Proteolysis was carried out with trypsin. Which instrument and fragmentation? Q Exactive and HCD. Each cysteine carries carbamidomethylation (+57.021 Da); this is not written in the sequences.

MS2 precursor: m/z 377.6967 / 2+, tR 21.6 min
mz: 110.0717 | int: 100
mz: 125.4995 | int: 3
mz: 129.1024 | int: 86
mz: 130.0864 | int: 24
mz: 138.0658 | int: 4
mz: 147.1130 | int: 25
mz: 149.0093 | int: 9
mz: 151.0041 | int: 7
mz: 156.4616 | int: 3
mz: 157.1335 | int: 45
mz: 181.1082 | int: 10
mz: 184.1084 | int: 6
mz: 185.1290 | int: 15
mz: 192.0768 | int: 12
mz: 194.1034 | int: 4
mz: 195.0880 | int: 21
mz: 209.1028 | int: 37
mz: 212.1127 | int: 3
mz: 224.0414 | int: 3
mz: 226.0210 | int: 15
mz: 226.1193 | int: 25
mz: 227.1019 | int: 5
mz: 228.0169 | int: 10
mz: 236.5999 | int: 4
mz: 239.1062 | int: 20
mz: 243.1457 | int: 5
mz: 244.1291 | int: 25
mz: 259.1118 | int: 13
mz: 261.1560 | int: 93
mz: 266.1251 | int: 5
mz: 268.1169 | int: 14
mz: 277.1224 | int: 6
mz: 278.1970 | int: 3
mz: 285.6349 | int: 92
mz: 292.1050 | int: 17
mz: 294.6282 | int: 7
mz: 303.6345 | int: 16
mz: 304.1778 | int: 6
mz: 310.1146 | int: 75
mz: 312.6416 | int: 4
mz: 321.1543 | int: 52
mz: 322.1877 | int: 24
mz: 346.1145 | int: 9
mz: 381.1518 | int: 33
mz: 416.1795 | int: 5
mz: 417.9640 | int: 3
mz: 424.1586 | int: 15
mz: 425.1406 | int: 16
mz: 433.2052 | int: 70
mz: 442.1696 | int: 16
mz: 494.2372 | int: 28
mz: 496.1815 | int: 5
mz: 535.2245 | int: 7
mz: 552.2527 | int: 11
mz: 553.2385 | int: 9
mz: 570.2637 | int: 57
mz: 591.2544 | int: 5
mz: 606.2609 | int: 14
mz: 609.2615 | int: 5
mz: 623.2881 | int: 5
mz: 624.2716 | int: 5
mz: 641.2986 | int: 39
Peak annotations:
* 110.07 = immonium H
* 129.10 = y1-H2O
* 130.09 = y1-NH3
* 147.11 = y1
* 157.13 = a2
* 181.11 = int AH-CO
* 185.13 = b2
* 195.09 = int HG
* 209.10 = int AH
* 243.15 = y2-H2O
* 244.13 = y2-NH3
* 261.16 = y2
* 266.13 = int AHG
* 277.12 = y5-NH3++
* 285.63 = y5++
* 304.18 = b3-H2O
* 310.11 = int HGD
* 312.64 = y6-NH3++
* 321.15 = y6++
* 322.19 = b3
* 381.15 = int AHGD
* 416.18 = y4-NH3
* 424.16 = int HGDN
* 433.21 = y4
* 494.24 = b5
* 552.25 = y5-H2O
* 553.24 = y5-NH3
* 570.26 = y5
* 591.25 = b6-NH3
* 623.29 = y6-H2O
* 624.27 = y6-NH3
* 641.30 = y6
Top candidate: IAHGDNK
Reliability: high, 95%
Theoretical neutral mass: 753.3770 Da
Precursor error: +2.5 ppm
Matched intensity: 79%
Observed mass: 753.379 Da
Residues the ladder does not order: G4-D5